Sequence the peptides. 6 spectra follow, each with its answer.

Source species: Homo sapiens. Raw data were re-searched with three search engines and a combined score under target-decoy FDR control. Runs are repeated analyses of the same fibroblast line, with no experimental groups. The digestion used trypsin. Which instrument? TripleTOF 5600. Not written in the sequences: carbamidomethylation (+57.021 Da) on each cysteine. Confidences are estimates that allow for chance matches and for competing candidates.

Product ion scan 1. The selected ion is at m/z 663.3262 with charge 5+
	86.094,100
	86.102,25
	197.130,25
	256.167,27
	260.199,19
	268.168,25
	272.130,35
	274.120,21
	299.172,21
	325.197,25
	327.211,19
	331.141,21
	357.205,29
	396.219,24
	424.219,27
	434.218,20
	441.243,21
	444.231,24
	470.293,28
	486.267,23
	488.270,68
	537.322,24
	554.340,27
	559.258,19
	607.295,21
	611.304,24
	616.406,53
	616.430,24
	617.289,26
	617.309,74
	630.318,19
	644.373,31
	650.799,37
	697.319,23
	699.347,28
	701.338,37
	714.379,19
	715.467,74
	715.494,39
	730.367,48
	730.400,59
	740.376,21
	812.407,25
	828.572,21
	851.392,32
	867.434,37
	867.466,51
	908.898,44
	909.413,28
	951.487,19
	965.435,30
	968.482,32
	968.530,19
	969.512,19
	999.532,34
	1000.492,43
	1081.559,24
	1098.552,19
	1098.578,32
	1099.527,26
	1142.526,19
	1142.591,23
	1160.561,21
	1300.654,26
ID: AALANLCIGDVITAIDGENTSNMTHLEAQNR 0.90
Source protein: PDZ and LIM domain protein 1 (PDLIM1, O00151) | Residues: 39-69 | Order taken from the database: A1-L3, A4-N5, C7-V11, I12-A14, G17-N19, H25-L26, E27-R31
Peaks accounted for:
	86.094,100 [imm L/I]
	86.102,25 [?]
	197.130,25 [?]
	256.167,27 [b3]
	260.199,19 [?]
	268.168,25 [?]
	272.130,35 [y2-NH3]
	274.120,21 [?]
	299.172,21 [internal-LAN]
	325.197,25 [?]
	327.211,19 [?]
	331.141,21 [internal-CIG]
	357.205,29 [?]
	396.219,24 [?]
	424.219,27 [b5-NH3]
	434.218,20 [y7(2+)]
	441.243,21 [b5]
	444.231,24 [?]
	470.293,28 [?]
	486.267,23 [?]
	488.270,68 [?]
	537.322,24 [?]
	554.340,27 [b6]
	559.258,19 [?]
	607.295,21 [y10(2+)]
	611.304,24 [?]
	616.406,53 [?]
	616.430,24 [?]
	617.289,26 [?]
	617.309,74 [y5]
	630.318,19 [?]
	644.373,31 [?]
	650.799,37 [y11(2+)]
	697.319,23 [?]
	699.347,28 [?]
	701.338,37 [y12(2+)]
	714.379,19 [?]
	715.467,74 [?]
	715.494,39 [?]
	730.367,48 [?]
	730.400,59 [?]
	740.376,21 [?]
	812.407,25 [?]
	828.572,21 [?]
	851.392,32 [y15(2+)]
	867.434,37 [y7]
	867.466,51 [?]
	908.898,44 [y16(2+)]
	909.413,28 [?]
	951.487,19 [?]
	965.435,30 [y17(2+)]
	968.482,32 [y8]
	968.530,19 [?]
	969.512,19 [?]
	999.532,34 [?]
	1000.492,43 [?]
	1081.559,24 [?]
	1098.552,19 [b11]
	1098.578,32 [?]
	1099.527,26 [y9]
	1142.526,19 [?]
	1142.591,23 [?]
	1160.561,21 [?]
	1300.654,26 [?]

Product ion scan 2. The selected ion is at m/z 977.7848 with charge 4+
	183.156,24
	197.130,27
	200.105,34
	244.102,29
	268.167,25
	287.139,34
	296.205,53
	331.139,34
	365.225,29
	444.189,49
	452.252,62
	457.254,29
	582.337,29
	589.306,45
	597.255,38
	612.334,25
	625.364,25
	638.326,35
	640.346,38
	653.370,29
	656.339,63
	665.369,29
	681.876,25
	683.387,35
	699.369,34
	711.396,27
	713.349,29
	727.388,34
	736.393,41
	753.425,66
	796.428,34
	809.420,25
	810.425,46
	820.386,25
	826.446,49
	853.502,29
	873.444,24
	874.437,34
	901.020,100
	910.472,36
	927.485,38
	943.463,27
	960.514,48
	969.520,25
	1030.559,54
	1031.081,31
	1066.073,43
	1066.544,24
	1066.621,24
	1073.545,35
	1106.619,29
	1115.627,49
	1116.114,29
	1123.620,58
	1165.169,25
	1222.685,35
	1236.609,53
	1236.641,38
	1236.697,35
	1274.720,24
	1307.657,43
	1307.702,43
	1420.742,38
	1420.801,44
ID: VAENELGITPVVSAQAVVAGSDPLGLIAYLSHFHSAFK 0.90
Source protein: [F-actin]-monooxygenase MICAL1 (MICAL1, Q8TDZ2) | Residues: 575-612 | Order taken from the database: V1-L6, P10-V11, S13-V18, G20-L26, L30-S31, A36-K38
Peaks accounted for:
	183.156,24 [?]
	197.130,27 [?]
	200.105,34 [?]
	244.102,29 [?]
	268.167,25 [internal-PLG]
	287.139,34 [internal-SAQ]
	296.205,53 [?]
	331.139,34 [?]
	365.225,29 [y3]
	444.189,49 [?]
	452.252,62 [y4]
	457.254,29 [?]
	582.337,29 [?]
	589.306,45 [y5]
	597.255,38 [?]
	612.334,25 [?]
	625.364,25 [?]
	638.326,35 [b6-H2O]
	640.346,38 [?]
	653.370,29 [?]
	656.339,63 [b6]
	665.369,29 [?]
	681.876,25 [?]
	683.387,35 [?]
	699.369,34 [?]
	711.396,27 [?]
	713.349,29 [b7]
	727.388,34 [?]
	736.393,41 [y6]
	753.425,66 [?]
	796.428,34 [?]
	809.420,25 [b8-NH3]
	810.425,46 [?]
	820.386,25 [?]
	826.446,49 [b8]
	853.502,29 [?]
	873.444,24 [y7]
	874.437,34 [?]
	901.020,100 [?]
	910.472,36 [b9-NH3]
	927.485,38 [b9]
	943.463,27 [y8-NH3]
	960.514,48 [?]
	969.520,25 [?]
	1030.559,54 [y19(2+)]
	1031.081,31 [?]
	1066.073,43 [y20(2+)]
	1066.544,24 [?]
	1066.621,24 [?]
	1073.545,35 [y9]
	1106.619,29 [?]
	1115.627,49 [?]
	1116.114,29 [?]
	1123.620,58 [b11]
	1165.169,25 [?]
	1222.685,35 [b12]
	1236.609,53 [y10]
	1236.641,38 [?]
	1236.697,35 [?]
	1274.720,24 [?]
	1307.657,43 [y11]
	1307.702,43 [?]
	1420.742,38 [y12]
	1420.801,44 [?]

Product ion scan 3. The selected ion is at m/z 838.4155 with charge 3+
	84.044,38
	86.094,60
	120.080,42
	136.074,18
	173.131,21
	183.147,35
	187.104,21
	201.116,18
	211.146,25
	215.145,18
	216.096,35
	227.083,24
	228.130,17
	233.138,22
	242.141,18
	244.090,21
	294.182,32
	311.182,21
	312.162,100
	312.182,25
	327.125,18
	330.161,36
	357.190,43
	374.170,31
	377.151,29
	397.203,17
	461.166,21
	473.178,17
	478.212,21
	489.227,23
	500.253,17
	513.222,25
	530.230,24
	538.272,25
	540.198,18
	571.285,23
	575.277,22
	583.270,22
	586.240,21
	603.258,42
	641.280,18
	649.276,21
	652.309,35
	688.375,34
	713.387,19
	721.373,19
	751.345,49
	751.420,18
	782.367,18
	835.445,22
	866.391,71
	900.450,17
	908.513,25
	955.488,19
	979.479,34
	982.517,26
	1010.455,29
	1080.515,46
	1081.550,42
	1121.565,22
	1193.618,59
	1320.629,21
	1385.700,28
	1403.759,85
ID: TNFDYLQEVPILTLDVNEDFK 0.90
Source protein: Deoxycytidine kinase (DCK, P27707) | Residues: 223-243 | Order taken from the database: T1-N2, F3-V9, P10-I11, D15-D19, F20-K21
Peaks accounted for:
	84.044,38 [imm E-H2O]
	86.094,60 [imm L/I]
	120.080,42 [imm F]
	136.074,18 [imm Y]
	173.131,21 [?]
	183.147,35 [?]
	187.104,21 [?]
	201.116,18 [?]
	211.146,25 [?]
	215.145,18 [?]
	216.096,35 [b2]
	227.083,24 [?]
	228.130,17 [?]
	233.138,22 [?]
	242.141,18 [?]
	244.090,21 [?]
	294.182,32 [y2]
	311.182,21 [?]
	312.162,100 [?]
	312.182,25 [?]
	327.125,18 [?]
	330.161,36 [?]
	357.190,43 [?]
	374.170,31 [?]
	377.151,29 [?]
	397.203,17 [?]
	461.166,21 [b4-NH3]
	473.178,17 [?]
	478.212,21 [?]
	489.227,23 [?]
	500.253,17 [?]
	513.222,25 [?]
	530.230,24 [?]
	538.272,25 [?]
	540.198,18 [?]
	571.285,23 [?]
	575.277,22 [?]
	583.270,22 [?]
	586.240,21 [?]
	603.258,42 [?]
	641.280,18 [?]
	649.276,21 [?]
	652.309,35 [?]
	688.375,34 [?]
	713.387,19 [?]
	721.373,19 [?]
	751.345,49 [?]
	751.420,18 [?]
	782.367,18 [?]
	835.445,22 [?]
	866.391,71 [y7]
	900.450,17 [?]
	908.513,25 [?]
	955.488,19 [?]
	979.479,34 [y8]
	982.517,26 [?]
	1010.455,29 [?]
	1080.515,46 [y9]
	1081.550,42 [?]
	1121.565,22 [?]
	1193.618,59 [y10]
	1320.629,21 [b11]
	1385.700,28 [?]
	1403.759,85 [y12]

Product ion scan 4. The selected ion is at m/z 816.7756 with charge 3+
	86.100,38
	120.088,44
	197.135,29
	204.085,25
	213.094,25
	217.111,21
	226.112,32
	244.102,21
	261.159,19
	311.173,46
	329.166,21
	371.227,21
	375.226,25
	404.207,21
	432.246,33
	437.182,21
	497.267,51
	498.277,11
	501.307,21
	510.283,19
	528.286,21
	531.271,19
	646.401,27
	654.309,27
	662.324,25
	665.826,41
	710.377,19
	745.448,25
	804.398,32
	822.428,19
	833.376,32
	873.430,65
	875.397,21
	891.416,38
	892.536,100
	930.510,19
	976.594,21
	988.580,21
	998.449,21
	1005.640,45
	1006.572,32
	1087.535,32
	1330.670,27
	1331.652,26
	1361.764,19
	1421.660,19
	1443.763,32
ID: APASGICFSPVNELLFVTIGLDK 0.90
Source protein: Protein NEDD1 (NEDD1, Q8NHV4) | Residues: 207-229 | Order taken from the database: A1-I6, C7-S9, P10-V11, N12-F16, V17-I19, L21-K23
Peaks accounted for:
	86.100,38 [?]
	120.088,44 [?]
	197.135,29 [?]
	204.085,25 [?]
	213.094,25 [?]
	217.111,21 [?]
	226.112,32 [?]
	244.102,21 [?]
	261.159,19 [?]
	311.173,46 [?]
	329.166,21 [?]
	371.227,21 [?]
	375.226,25 [y3]
	404.207,21 [?]
	432.246,33 [y4]
	437.182,21 [?]
	497.267,51 [b6]
	498.277,11 [?]
	501.307,21 [?]
	510.283,19 [?]
	528.286,21 [?]
	531.271,19 [?]
	646.401,27 [?]
	654.309,27 [?]
	662.324,25 [?]
	665.826,41 [?]
	710.377,19 [?]
	745.448,25 [y7]
	804.398,32 [?]
	822.428,19 [?]
	833.376,32 [?]
	873.430,65 [?]
	875.397,21 [?]
	891.416,38 [b9]
	892.536,100 [?]
	930.510,19 [?]
	976.594,21 [?]
	988.580,21 [y9-NH3]
	998.449,21 [?]
	1005.640,45 [?]
	1006.572,32 [?]
	1087.535,32 [b11]
	1330.670,27 [?]
	1331.652,26 [?]
	1361.764,19 [y12]
	1421.660,19 [?]
	1443.763,32 [?]

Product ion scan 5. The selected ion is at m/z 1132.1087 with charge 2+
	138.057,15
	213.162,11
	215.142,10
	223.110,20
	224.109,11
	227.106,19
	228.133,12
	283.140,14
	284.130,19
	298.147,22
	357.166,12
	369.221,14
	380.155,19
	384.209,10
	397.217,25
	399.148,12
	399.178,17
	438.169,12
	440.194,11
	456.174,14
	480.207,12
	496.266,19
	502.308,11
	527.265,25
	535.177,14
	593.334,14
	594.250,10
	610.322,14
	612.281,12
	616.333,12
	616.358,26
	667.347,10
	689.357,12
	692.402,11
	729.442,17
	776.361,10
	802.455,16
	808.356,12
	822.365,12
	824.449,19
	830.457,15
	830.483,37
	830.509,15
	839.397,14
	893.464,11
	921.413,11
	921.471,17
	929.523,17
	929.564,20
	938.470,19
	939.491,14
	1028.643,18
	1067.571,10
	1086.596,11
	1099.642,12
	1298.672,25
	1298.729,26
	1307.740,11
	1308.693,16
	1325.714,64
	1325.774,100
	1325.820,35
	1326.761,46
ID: VLNGPEGDGVPEAVVTLNNQIK 0.90
Order taken from the database: V1-L2, N3-E6, D8-G9, P11-E12, A13-V14, N19-K22
Peaks accounted for:
	138.057,15 [?]
	213.162,11 [b2]
	215.142,10 [?]
	223.110,20 [?]
	224.109,11 [?]
	227.106,19 [?]
	228.133,12 [?]
	283.140,14 [?]
	284.130,19 [?]
	298.147,22 [?]
	357.166,12 [?]
	369.221,14 [?]
	380.155,19 [?]
	384.209,10 [?]
	397.217,25 [?]
	399.148,12 [?]
	399.178,17 [?]
	438.169,12 [?]
	440.194,11 [?]
	456.174,14 [?]
	480.207,12 [?]
	496.266,19 [?]
	502.308,11 [y4]
	527.265,25 [?]
	535.177,14 [?]
	593.334,14 [?]
	594.250,10 [?]
	610.322,14 [b6]
	612.281,12 [?]
	616.333,12 [y5]
	616.358,26 [?]
	667.347,10 [b7]
	689.357,12 [?]
	692.402,11 [?]
	729.442,17 [y6]
	776.361,10 [?]
	802.455,16 [?]
	808.356,12 [?]
	822.365,12 [b9-NH3]
	824.449,19 [?]
	830.457,15 [?]
	830.483,37 [y7]
	830.509,15 [?]
	839.397,14 [b9]
	893.464,11 [?]
	921.413,11 [?]
	921.471,17 [?]
	929.523,17 [?]
	929.564,20 [y8]
	938.470,19 [b10]
	939.491,14 [?]
	1028.643,18 [?]
	1067.571,10 [?]
	1086.596,11 [?]
	1099.642,12 [y10]
	1298.672,25 [?]
	1298.729,26 [?]
	1307.740,11 [y12-H2O]
	1308.693,16 [?]
	1325.714,64 [?]
	1325.774,100 [y12]
	1325.820,35 [?]
	1326.761,46 [?]

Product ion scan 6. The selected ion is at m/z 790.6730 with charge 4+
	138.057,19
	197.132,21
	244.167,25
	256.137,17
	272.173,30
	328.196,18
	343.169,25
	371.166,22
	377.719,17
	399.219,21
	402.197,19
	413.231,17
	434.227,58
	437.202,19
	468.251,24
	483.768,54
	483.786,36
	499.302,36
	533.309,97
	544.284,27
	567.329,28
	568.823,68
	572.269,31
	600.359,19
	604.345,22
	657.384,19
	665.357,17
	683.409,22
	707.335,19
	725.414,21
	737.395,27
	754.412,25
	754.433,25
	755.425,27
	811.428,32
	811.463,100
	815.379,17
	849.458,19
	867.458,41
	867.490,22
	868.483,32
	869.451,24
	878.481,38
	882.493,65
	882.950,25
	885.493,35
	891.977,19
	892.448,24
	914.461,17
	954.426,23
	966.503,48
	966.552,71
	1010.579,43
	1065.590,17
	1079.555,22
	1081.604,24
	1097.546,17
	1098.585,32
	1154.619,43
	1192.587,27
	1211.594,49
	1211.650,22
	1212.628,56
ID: (+42.01)-AASKPVEAAVVAAAVPSSGSGVGGGGTAGPGTGGLPR 0.90
Source protein: Mitochondrial import receptor subunit TOM70 (TOMM70, O94826) | Residues: 2-38 | Order taken from the database: A1-A9, A14-V22, G23-T27, P30-T32, G33-L35, P36-R37
Peaks accounted for:
	138.057,19 [?]
	197.132,21 [?]
	244.167,25 [?]
	256.137,17 [?]
	272.173,30 [y2]
	328.196,18 [?]
	343.169,25 [?]
	371.166,22 [?]
	377.719,17 [y8(2+)]
	399.219,21 [?]
	402.197,19 [?]
	413.231,17 [?]
	434.227,58 [b9(2+)]
	437.202,19 [?]
	468.251,24 [?]
	483.768,54 [b10(2+)]
	483.786,36 [?]
	499.302,36 [y5]
	533.309,97 [b11(2+)]
	544.284,27 [?]
	567.329,28 [?]
	568.823,68 [b12(2+)]
	572.269,31 [?]
	600.359,19 [?]
	604.345,22 [b13(2+)]
	657.384,19 [?]
	665.357,17 [?]
	683.409,22 [?]
	707.335,19 [?]
	725.414,21 [?]
	737.395,27 [y8-NH3]
	754.412,25 [y8]
	754.433,25 [?]
	755.425,27 [?]
	811.428,32 [y9]
	811.463,100 [?]
	815.379,17 [?]
	849.458,19 [b9-H2O]
	867.458,41 [b9]
	867.490,22 [?]
	868.483,32 [?]
	869.451,24 [?]
	878.481,38 [?]
	882.493,65 [y10]
	882.950,25 [y22-H2O(2+)]
	885.493,35 [?]
	891.977,19 [?]
	892.448,24 [?]
	914.461,17 [?]
	954.426,23 [?]
	966.503,48 [y11-NH3]
	966.552,71 [?]
	1010.579,43 [?]
	1065.590,17 [b11]
	1079.555,22 [y13-H2O]
	1081.604,24 [?]
	1097.546,17 [y27(2+)]
	1098.585,32 [?]
	1154.619,43 [?]
	1192.587,27 [?]
	1211.594,49 [y15]
	1211.650,22 [?]
	1212.628,56 [?]